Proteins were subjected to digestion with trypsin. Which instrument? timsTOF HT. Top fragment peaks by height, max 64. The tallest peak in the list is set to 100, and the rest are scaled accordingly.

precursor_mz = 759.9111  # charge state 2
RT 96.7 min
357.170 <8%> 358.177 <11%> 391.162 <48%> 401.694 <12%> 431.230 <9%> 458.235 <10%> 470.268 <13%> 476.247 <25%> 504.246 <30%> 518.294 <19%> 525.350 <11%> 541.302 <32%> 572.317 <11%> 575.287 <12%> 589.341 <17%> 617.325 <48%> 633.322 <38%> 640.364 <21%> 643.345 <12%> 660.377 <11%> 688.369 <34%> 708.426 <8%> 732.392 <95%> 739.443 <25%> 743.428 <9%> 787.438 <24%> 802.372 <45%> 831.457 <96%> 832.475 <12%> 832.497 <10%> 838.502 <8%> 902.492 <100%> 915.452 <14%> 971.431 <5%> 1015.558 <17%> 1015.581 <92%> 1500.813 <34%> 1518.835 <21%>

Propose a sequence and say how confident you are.
FAGDLLAVVDTLER
Estimated confidence: confident
Not ruled out: none

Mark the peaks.
391.162: b4, 504.246: b5, 518.294: y4, 617.325: b6, 633.322: y5, 660.377: a7, 688.369: b7, 732.392: y6, 787.438: b8, 831.457: y7, 902.492: y8, 1015.581: y9